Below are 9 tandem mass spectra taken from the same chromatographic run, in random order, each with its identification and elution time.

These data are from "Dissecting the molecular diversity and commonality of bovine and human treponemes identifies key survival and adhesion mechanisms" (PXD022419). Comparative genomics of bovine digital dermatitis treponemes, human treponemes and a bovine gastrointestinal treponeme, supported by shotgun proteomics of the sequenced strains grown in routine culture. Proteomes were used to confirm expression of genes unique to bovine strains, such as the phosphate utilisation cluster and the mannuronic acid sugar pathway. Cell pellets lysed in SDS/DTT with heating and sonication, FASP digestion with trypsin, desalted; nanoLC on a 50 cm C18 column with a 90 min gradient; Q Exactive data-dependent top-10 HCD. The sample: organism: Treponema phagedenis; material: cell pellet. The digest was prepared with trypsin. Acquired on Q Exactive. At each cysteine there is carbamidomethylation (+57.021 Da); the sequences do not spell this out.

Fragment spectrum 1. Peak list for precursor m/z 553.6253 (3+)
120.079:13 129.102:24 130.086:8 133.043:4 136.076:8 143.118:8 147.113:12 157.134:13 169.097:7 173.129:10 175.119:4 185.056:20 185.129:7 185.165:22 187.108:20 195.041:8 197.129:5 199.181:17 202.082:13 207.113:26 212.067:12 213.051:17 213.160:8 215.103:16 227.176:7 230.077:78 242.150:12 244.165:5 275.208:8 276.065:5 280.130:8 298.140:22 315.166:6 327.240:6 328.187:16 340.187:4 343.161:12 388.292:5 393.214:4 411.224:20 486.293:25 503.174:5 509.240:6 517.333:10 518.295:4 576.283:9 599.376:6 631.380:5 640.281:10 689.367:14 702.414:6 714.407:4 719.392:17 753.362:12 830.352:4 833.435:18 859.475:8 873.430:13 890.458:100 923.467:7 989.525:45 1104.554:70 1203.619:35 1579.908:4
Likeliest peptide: DNIIVDVGNSDEIKK
Conf.: 99%
Peak annotations:
120.079 13 n/a
129.102 24 y1-H2O
130.086 8 y1-NH3
133.043 4 n/a
136.076 8 n/a
143.118 8 n/a
147.113 12 y1
157.134 13 n/a
169.097 7 n/a
173.129 10 n/a
175.119 4 n/a
185.056 20 n/a
185.129 7 n/a
185.165 22 IV-CO internal
187.108 20 VD-CO internal
195.041 8 n/a
197.129 5 n/a
199.181 17 II-CO internal
202.082 13 a2
207.113 26 n/a
212.067 12 b2-H2O
213.051 17 b2-NH3
213.160 8 IV internal
215.103 16 VD internal
227.176 7 II internal
230.077 78 b2
242.150 12 n/a
244.165 5 n/a
275.208 8 y2
276.065 5 n/a
280.130 8 n/a
298.140 22 n/a
315.166 6 a3
327.240 6 n/a
328.187 16 IVD internal
340.187 4 n/a
343.161 12 b3
388.292 5 y3
393.214 4 n/a
411.224 20 n/a
486.293 25 n/a
503.174 5 n/a
509.240 6 n/a
517.333 10 y4
518.295 4 n/a
576.283 9 n/a
599.376 6 n/a
631.380 5 n/a
640.281 10 n/a
689.367 14 n/a
702.414 6 n/a
714.407 4 n/a
719.392 17 y6
753.362 12 n/a
830.352 4 n/a
833.435 18 y7
859.475 8 n/a
873.430 13 y8-NH3
890.458 100 y8
923.467 7 n/a
989.525 45 y9
1104.554 70 y10
1203.619 35 y11
1579.908 4 n/a
Likely interfering peptide: ALGIIMTGM[Oxidation]GK, 2+, precursor 554.30. Ions: 185.129 = b2 | 242.150 = b3 | 509.240 = y5 | 640.281 = y6 | 753.362 = y7 | 923.467 = y9
tR = 44.9 min

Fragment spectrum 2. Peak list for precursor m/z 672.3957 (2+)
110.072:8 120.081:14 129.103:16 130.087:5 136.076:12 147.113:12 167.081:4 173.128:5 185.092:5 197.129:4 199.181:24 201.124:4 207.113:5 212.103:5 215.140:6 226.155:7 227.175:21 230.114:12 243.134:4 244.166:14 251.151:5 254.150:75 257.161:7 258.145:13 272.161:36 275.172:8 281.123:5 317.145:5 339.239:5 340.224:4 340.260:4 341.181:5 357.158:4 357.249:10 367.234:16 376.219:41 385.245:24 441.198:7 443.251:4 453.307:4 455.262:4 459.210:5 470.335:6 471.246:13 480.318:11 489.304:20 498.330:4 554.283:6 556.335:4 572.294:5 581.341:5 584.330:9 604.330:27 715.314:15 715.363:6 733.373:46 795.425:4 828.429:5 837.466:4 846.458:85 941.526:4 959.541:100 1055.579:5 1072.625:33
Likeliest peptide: GTIILLEDITQK
Conf.: 99%
Peak annotations:
110.072 8 n/a
120.081 14 n/a
129.103 16 y1-H2O
130.087 5 y1-NH3
136.076 12 n/a
147.113 12 y1
167.081 4 n/a
173.128 5 n/a
185.092 5 n/a
197.129 4 TI-H2O internal
199.181 24 II-CO internal
201.124 4 n/a
207.113 5 n/a
212.103 5 TQ-H2O internal
215.140 6 TI internal
226.155 7 n/a
227.175 21 II internal
230.114 12 TQ internal
243.134 4 LE internal
244.166 14 a3
251.151 5 n/a
254.150 75 b3-H2O
257.161 7 y2-H2O
258.145 13 y2-NH3
272.161 36 b3
275.172 8 y2
281.123 5 n/a
317.145 5 n/a
339.239 5 n/a
340.224 4 n/a
340.260 4 IIL internal
341.181 5 n/a
357.158 4 n/a
357.249 10 a4
367.234 16 b4-H2O
376.219 41 y3
385.245 24 b4
441.198 7 n/a
443.251 4 n/a
453.307 4 n/a
455.262 4 n/a
459.210 5 EDIT internal
470.335 6 a5
471.246 13 LLED internal
480.318 11 b5-H2O
489.304 20 y4
498.330 4 b5
554.283 6 n/a
556.335 4 n/a
572.294 5 n/a
581.341 5 n/a
584.330 9 n/a
604.330 27 y5
715.314 15 n/a
715.363 6 y6-H2O
733.373 46 y6
795.425 4 n/a
828.429 5 n/a
837.466 4 b8-H2O
846.458 85 y7
941.526 4 y8-H2O
959.541 100 y8
1055.579 5 n/a
1072.625 33 y9
tR = 63.1 min

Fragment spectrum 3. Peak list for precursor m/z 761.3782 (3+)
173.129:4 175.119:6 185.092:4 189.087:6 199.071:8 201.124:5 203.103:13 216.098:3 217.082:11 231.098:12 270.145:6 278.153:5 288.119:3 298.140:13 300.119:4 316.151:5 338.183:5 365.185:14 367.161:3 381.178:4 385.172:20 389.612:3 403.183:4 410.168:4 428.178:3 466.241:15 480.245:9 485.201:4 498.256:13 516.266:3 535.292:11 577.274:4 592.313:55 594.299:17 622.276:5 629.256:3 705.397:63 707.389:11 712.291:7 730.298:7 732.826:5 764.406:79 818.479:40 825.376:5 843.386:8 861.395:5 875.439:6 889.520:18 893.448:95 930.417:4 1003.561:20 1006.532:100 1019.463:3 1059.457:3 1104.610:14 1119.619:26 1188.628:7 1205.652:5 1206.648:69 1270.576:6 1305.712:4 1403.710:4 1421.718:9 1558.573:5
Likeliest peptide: TEGSAGGSTISETTNAILGGLSMK
Conf.: 99%
Peak annotations:
173.129 4 n/a
175.119 6 n/a
185.092 4 n/a
189.087 6 n/a
199.071 8 n/a
201.124 5 n/a
203.103 13 a2
216.098 3 GSA internal
217.082 11 n/a
231.098 12 b2
270.145 6 n/a
278.153 5 y2
288.119 3 b3
298.140 13 n/a
300.119 4 n/a
316.151 5 n/a
338.183 5 n/a
365.185 14 y3
367.161 3 n/a
381.178 4 n/a
385.172 20 n/a
389.612 3 n/a
403.183 4 n/a
410.168 4 n/a
428.178 3 b5-H2O
466.241 15 n/a
480.245 9 n/a
485.201 4 b6-H2O
498.256 13 n/a
516.266 3 n/a
535.292 11 y5
577.274 4 n/a
592.313 55 y6
594.299 17 n/a
622.276 5 n/a
629.256 3 b8-H2O
705.397 63 y7
707.389 11 n/a
712.291 7 n/a
730.298 7 b9-H2O
732.826 5 n/a
764.406 79 n/a
818.479 40 y8
825.376 5 n/a
843.386 8 b10-H2O
861.395 5 b10
875.439 6 n/a
889.520 18 y9
893.448 95 n/a
930.417 4 b11-H2O
1003.561 20 y10
1006.532 100 n/a
1019.463 3 n/a
1059.457 3 b12-H2O
1104.610 14 y11
1119.619 26 n/a
1188.628 7 y12-NH3
1205.652 5 y12
1206.648 69 n/a
1270.576 6 n/a
1305.712 4 n/a
1403.710 4 y14-H2O
1421.718 9 n/a
1558.573 5 n/a
Likely interfering peptide: DTVSLLEGLQGAYR, 2+, precursor 761.40. Ions: 175.119 = y1 | 217.082 = b2 | 316.151 = b3 | 338.183 = y2 | 403.183 = b4 | 466.241 = y4 | 516.266 = b5 | 594.299 = y5 | 707.389 = y6 | 764.406 = y7 | 893.448 = y8 | 1006.532 = y9 | 1119.619 = y10 | 1206.648 = y11 | 1305.712 = y12
tR = 69.7 min

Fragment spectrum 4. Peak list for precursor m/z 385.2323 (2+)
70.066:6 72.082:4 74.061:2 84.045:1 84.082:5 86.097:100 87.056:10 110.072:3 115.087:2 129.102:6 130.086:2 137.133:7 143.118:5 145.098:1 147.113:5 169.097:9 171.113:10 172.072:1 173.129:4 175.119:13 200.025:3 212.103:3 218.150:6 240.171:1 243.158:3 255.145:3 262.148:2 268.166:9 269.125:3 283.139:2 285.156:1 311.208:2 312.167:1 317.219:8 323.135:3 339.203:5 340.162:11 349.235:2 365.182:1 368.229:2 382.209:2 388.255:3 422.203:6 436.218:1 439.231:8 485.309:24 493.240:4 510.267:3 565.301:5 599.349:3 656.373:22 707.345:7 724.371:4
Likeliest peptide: IGNPAVAK
Conf.: 99%
Peak annotations:
70.066 6 imm(P)
72.082 4 imm(V)
74.061 2 n/a
84.045 1 n/a
84.082 5 imm(K-NH3)
86.097 100 imm(L/I)
87.056 10 imm(N)
110.072 3 n/a
115.087 2 n/a
129.102 6 y1-H2O
130.086 2 y1-NH3
137.133 7 n/a
143.118 5 a2
145.098 1 n/a
147.113 5 y1
169.097 9 PA internal
171.113 10 b2
172.072 1 GN internal
173.129 4 n/a
175.119 13 n/a
200.025 3 n/a
212.103 3 NP internal
218.150 6 y2
240.171 1 n/a
243.158 3 y5²⁺
255.145 3 n/a
262.148 2 n/a
268.166 9 PAV internal
269.125 3 GNP internal
283.139 2 NPA internal
285.156 1 b3
311.208 2 n/a
312.167 1 n/a
317.219 8 y3
323.135 3 n/a
339.203 5 PAVA internal
340.162 11 GNPA internal
349.235 2 n/a
365.182 1 b4-NH3
368.229 2 n/a
382.209 2 b4
388.255 3 y4
422.203 6 n/a
436.218 1 b5-NH3
439.231 8 n/a
485.309 24 y5
493.240 4 n/a
510.267 3 n/a
565.301 5 n/a
599.349 3 y6
656.373 22 y7
707.345 7 n/a
724.371 4 n/a
tR = 20.1 min

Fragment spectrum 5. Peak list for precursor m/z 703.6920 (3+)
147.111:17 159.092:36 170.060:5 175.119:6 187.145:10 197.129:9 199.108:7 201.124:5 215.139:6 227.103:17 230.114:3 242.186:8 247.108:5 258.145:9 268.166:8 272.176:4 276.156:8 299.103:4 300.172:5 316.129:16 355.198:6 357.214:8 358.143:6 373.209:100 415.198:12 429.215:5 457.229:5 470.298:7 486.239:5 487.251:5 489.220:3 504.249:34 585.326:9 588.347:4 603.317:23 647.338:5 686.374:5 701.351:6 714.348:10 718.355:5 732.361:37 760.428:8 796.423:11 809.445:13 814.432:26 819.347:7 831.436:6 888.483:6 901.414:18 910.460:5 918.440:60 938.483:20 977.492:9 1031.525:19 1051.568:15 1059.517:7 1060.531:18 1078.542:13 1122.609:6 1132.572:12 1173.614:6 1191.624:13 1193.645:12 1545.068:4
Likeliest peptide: IKIDDTQYTLWEVMPEK
Conf.: 99%
Peak annotations:
147.111 17 y1
159.092 36 imm(W)
170.060 5 n/a
175.119 6 n/a
187.145 10 TL-CO internal
197.129 9 TL-H2O internal
199.108 7 PE-CO internal
201.124 5 n/a
215.139 6 TL internal
227.103 17 PE internal
230.114 3 TQ internal
242.186 8 b2
247.108 5 n/a
258.145 9 y2-H2O
268.166 8 n/a
272.176 4 LW-CO internal
276.156 8 y2
299.103 4 n/a
300.172 5 LW internal
316.129 16 WE internal
355.198 6 y3-H2O
357.214 8 KID internal
358.143 6 MPE internal
373.209 100 y3
415.198 12 WEV internal
429.215 5 LWE internal
457.229 5 n/a
470.298 7 b4
486.239 5 y4-H2O
487.251 5 n/a
489.220 3 n/a
504.249 34 y4
585.326 9 b5
588.347 4 n/a
603.317 23 y5
647.338 5 n/a
686.374 5 b6
701.351 6 n/a
714.348 10 y6-H2O
718.355 5 n/a
732.361 37 y6
760.428 8 n/a
796.423 11 b7-H2O
809.445 13 n/a
814.432 26 b7
819.347 7 n/a
831.436 6 n/a
888.483 6 n/a
901.414 18 y7-NH3
910.460 5 n/a
918.440 60 y7
938.483 20 n/a
977.492 9 b8
1031.525 19 y8
1051.568 15 n/a
1059.517 7 n/a
1060.531 18 b9-H2O
1078.542 13 b9
1122.609 6 n/a
1132.572 12 y9
1173.614 6 b10-H2O
1191.624 13 b10
1193.645 12 n/a
1545.068 4 n/a
tR = 63.3 min

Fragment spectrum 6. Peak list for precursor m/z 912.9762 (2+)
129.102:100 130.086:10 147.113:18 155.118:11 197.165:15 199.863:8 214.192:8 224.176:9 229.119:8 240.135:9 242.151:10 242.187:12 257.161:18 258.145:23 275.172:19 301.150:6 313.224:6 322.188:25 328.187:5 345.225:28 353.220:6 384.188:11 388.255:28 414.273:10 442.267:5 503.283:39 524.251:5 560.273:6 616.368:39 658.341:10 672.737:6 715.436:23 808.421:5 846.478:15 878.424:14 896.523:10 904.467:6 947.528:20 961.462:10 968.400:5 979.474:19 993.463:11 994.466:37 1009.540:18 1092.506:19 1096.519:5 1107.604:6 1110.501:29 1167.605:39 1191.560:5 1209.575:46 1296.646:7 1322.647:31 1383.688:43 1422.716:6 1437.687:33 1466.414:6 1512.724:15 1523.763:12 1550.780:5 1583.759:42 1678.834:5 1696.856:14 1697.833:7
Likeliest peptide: KIAESEGYTMVLDLQK
Conf.: 99%
Peak annotations:
129.102 100 y1-H2O
130.086 10 y1-NH3
147.113 18 y1
155.118 11 n/a
197.165 15 n/a
199.863 8 n/a
214.192 8 a2
224.176 9 b2-H2O
229.119 8 LD internal
240.135 9 n/a
242.151 10 LQ internal
242.187 12 b2
257.161 18 y2-H2O
258.145 23 y2-NH3
275.172 19 y2
301.150 6 n/a
313.224 6 b3
322.188 25 n/a
328.187 5 VLD internal
345.225 28 n/a
353.220 6 n/a
384.188 11 n/a
388.255 28 y3
414.273 10 a4
442.267 5 b4
503.283 39 y4
524.251 5 n/a
560.273 6 n/a
616.368 39 y5
658.341 10 b6
672.737 6 n/a
715.436 23 y6
808.421 5 n/a
846.478 15 y7
878.424 14 b8
896.523 10 n/a
904.467 6 precursor-NH3²⁺
947.528 20 y8
961.462 10 b9-H2O
968.400 5 n/a
979.474 19 b9
993.463 11 n/a
994.466 37 n/a
1009.540 18 n/a
1092.506 19 b10-H2O
1096.519 5 n/a
1107.604 6 n/a
1110.501 29 b10
1167.605 39 y10
1191.560 5 b11-H2O
1209.575 46 b11
1296.646 7 y11
1322.647 31 n/a
1383.688 43 y12
1422.716 6 n/a
1437.687 33 b13
1466.414 6 n/a
1512.724 15 y13
1523.763 12 n/a
1550.780 5 b14
1583.759 42 y14
1678.834 5 b15
1696.856 14 y15
1697.833 7 n/a
tR = 51.5 min

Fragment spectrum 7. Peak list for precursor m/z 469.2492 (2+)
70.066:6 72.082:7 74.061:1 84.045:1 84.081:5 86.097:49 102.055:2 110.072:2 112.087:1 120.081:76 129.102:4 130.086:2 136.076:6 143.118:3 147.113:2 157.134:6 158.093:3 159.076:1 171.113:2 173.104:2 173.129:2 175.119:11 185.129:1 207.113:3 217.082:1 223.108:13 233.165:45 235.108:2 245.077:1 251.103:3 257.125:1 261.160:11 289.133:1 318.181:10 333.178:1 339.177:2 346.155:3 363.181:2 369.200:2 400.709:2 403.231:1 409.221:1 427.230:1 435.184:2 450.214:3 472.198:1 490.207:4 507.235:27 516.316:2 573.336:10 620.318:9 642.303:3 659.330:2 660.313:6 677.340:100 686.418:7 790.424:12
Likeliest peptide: FLGLGSGMR
Conf.: 99%
Peak annotations:
70.066 6 n/a
72.082 7 n/a
74.061 1 n/a
84.045 1 n/a
84.081 5 n/a
86.097 49 imm(L/I)
102.055 2 n/a
110.072 2 n/a
112.087 1 imm(R-NH3)
120.081 76 imm(F)
129.102 4 n/a
130.086 2 n/a
136.076 6 n/a
143.118 3 LG-CO internal
147.113 2 n/a
157.134 6 n/a
158.093 3 y1-NH3
159.076 1 n/a
171.113 2 LG internal
173.104 2 n/a
173.129 2 n/a
175.119 11 y1
185.129 1 n/a
207.113 3 n/a
217.082 1 n/a
223.108 13 n/a
233.165 45 a2
235.108 2 n/a
245.077 1 n/a
251.103 3 n/a
257.125 1 n/a
261.160 11 b2
289.133 1 y2-NH3
318.181 10 b3
333.178 1 n/a
339.177 2 y7²⁺
346.155 3 y3-NH3
363.181 2 y3
369.200 2 n/a
400.709 2 n/a
403.231 1 n/a
409.221 1 n/a
427.230 1 n/a
435.184 2 n/a
450.214 3 y4
472.198 1 n/a
490.207 4 y5-NH3
507.235 27 y5
516.316 2 n/a
573.336 10 n/a
620.318 9 y6
642.303 3 n/a
659.330 2 y7-H2O
660.313 6 y7-NH3
677.340 100 y7
686.418 7 n/a
790.424 12 y8
Likely interfering peptide: SYLGIIDR, 2+, precursor 468.76. Ions: 251.103 = b2 | 403.231 = y3 | 516.316 = y4 | 573.336 = y5 | 686.418 = y6
tR = 49.3 min

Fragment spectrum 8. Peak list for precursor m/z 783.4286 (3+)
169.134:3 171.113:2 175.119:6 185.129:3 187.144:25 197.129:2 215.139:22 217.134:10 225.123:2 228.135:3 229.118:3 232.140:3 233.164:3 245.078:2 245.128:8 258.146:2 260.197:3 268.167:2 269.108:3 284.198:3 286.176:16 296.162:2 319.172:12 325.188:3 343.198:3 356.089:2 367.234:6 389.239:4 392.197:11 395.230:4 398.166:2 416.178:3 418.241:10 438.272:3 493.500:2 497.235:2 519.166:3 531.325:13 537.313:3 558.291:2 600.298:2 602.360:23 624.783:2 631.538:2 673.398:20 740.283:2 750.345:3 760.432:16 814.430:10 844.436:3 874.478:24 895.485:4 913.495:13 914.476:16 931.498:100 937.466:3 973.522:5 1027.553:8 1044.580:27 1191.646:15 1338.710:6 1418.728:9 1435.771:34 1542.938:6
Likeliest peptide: TIALGVGSDVPFFLGNSAAIVSGR
Conf.: 98%
Peak annotations:
169.134 3 n/a
171.113 2 LG internal
175.119 6 y1
185.129 3 IA internal
187.144 25 a2
197.129 2 b2-H2O
215.139 22 b2
217.134 10 PF-CO internal
225.123 2 n/a
228.135 3 n/a
229.118 3 n/a
232.140 3 y2
233.164 3 n/a
245.078 2 n/a
245.128 8 PF internal
258.146 2 n/a
260.197 3 n/a
268.167 2 b3-H2O
269.108 3 n/a
284.198 3 AIV internal
286.176 16 b3
296.162 2 n/a
319.172 12 y3
325.188 3 n/a
343.198 3 SAAI internal
356.089 2 n/a
367.234 6 n/a
389.239 4 n/a
392.197 11 PFF internal
395.230 4 n/a
398.166 2 n/a
416.178 3 n/a
418.241 10 y4
438.272 3 b5-H2O
493.500 2 n/a
497.235 2 n/a
519.166 3 n/a
531.325 13 y5
537.313 3 n/a
558.291 2 n/a
600.298 2 n/a
602.360 23 y6
624.783 2 n/a
631.538 2 n/a
673.398 20 y7
740.283 2 n/a
750.345 3 n/a
760.432 16 y8
814.430 10 b9
844.436 3 n/a
874.478 24 y9
895.485 4 b10-H2O
913.495 13 b10
914.476 16 y10-NH3
931.498 100 y10
937.466 3 n/a
973.522 5 n/a
1027.553 8 y11-NH3
1044.580 27 y11
1191.646 15 y12
1338.710 6 y13
1418.728 9 n/a
1435.771 34 y14
1542.938 6 n/a
tR = 79.2 min

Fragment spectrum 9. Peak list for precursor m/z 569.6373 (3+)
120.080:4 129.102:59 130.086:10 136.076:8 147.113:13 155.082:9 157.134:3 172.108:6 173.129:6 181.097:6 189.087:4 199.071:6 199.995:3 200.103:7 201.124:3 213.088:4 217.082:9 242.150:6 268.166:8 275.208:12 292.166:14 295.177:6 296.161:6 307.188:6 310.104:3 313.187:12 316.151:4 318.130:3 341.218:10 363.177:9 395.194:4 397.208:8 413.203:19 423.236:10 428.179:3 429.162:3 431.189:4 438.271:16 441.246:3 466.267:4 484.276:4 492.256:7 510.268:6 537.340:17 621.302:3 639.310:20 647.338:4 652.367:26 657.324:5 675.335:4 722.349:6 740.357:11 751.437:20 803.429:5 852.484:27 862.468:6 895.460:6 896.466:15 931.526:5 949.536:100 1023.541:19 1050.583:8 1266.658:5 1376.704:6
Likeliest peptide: QAIQSETPTVDVYKK
Conf.: 99%
Peak annotations:
120.080 4 n/a
129.102 59 y1-H2O
130.086 10 y1-NH3
136.076 8 imm(Y)
147.113 13 y1
155.082 9 n/a
157.134 3 n/a
172.108 6 a2
173.129 6 TV-CO internal
181.097 6 n/a
189.087 4 SE-CO internal
199.071 6 SE-H2O internal
199.995 3 n/a
200.103 7 b2
201.124 3 TV internal
213.088 4 n/a
217.082 9 SE internal
242.150 6 IQ internal
268.166 8 n/a
275.208 12 y2
292.166 14 YK internal
295.177 6 b3-H2O
296.161 6 b3-NH3
307.188 6 n/a
310.104 3 n/a
313.187 12 b3
316.151 4 TVD internal
318.130 3 SET internal
341.218 10 n/a
363.177 9 n/a
395.194 4 n/a
397.208 8 n/a
413.203 19 PTVD internal
423.236 10 b4-H2O
428.179 3 n/a
429.162 3 n/a
431.189 4 n/a
438.271 16 y3
441.246 3 b4
466.267 4 y8-H2O²⁺
484.276 4 n/a
492.256 7 n/a
510.268 6 b5-H2O
537.340 17 y4
621.302 3 n/a
639.310 20 b6-H2O
647.338 4 n/a
652.367 26 y5
657.324 5 b6
675.335 4 PTVDVY internal
722.349 6 n/a
740.357 11 b7-H2O
751.437 20 y6
803.429 5 n/a
852.484 27 y7
862.468 6 n/a
895.460 6 n/a
896.466 15 n/a
931.526 5 y8-H2O
949.536 100 y8
1023.541 19 n/a
1050.583 8 y9
1266.658 5 y11
1376.704 6 y12-H2O
tR = 33.9 min